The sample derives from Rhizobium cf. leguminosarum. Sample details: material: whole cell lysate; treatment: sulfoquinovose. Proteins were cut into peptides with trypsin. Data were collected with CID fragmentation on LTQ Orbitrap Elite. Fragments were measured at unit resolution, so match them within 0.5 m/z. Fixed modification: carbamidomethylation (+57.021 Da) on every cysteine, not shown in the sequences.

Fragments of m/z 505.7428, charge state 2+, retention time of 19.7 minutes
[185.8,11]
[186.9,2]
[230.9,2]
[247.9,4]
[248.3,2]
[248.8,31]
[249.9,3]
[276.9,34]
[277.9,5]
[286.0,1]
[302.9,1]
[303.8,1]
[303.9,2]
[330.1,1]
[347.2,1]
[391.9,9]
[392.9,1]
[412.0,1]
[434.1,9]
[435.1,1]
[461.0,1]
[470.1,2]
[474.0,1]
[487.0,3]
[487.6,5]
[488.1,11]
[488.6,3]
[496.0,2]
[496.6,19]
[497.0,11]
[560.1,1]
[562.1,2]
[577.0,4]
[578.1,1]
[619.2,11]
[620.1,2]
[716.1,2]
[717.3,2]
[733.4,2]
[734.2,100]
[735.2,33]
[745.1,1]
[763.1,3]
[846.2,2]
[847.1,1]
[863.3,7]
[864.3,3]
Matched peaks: 734.2 (y7) | 276.9 (b2) | 735.2 (y7 M+1) | 248.8 (a2) | 496.6 (parent-H2O^2) | 619.2 (y6) | 391.9 (b3) | 434.1 (y4) | 863.3 (y8) | 247.9 (y2) | 577.0 (b5) | 763.1 (b7) | 620.1 (y6 M+1) | 435.1 (y4 M+1) | 392.9 (b3 M+1) | 578.1 (b5 M+1)
Sequence: FEDGQSVTK (prob. 99%)
Molecular formula: C43H67N11O17
Monoisotopic mass: 1009.4716 Da
Mass error: -0.6 ppm
Bond coverage: 5 of 8
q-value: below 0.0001
Order not fixed by the main ion series: G4-Q5, S6-V7, T8-K9